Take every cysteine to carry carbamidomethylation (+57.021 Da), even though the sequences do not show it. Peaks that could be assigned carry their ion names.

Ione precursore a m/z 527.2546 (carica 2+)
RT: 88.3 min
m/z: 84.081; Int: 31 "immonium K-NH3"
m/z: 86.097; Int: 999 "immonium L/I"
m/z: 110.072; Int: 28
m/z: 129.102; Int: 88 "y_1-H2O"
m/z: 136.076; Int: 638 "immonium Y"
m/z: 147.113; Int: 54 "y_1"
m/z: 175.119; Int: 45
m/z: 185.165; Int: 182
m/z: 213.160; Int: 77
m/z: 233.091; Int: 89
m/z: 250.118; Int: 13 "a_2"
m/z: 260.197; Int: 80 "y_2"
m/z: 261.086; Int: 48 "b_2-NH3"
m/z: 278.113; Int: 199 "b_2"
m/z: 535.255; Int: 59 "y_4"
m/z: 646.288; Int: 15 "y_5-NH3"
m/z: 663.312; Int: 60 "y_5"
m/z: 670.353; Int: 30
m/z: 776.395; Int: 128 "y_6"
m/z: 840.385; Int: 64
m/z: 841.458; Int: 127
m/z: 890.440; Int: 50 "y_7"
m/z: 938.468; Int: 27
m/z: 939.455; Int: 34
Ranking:
1. YNIQCDLK (confidence 0.99)
Mods: only the fixed ones
Elemental formula: C45H72N12O15S
Calculated monoisotopic mass: 1052.4961 Da
Error: -1.4 ppm
Matched intensity: 78%
Protein match: Gamma-glutamylputrescine oxidase (puuB, Q88K44)
Residues: 116-123
Precursor neutral mass: 1052.495 Da
Order taken from the database: C5-D6

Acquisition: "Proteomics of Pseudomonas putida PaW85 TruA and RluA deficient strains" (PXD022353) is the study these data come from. The analysed material came from Pseudomonas putida KT2440. Recorded for this sample: strain: PaW85 (KT2440 isogenic); material: whole cells; genotype: rluA deletion; medium: M9 glucose + casamino acids; time: mid-log phase. Cleavage enzyme: trypsin. Mass spectrometer: LTQ Orbitrap XL.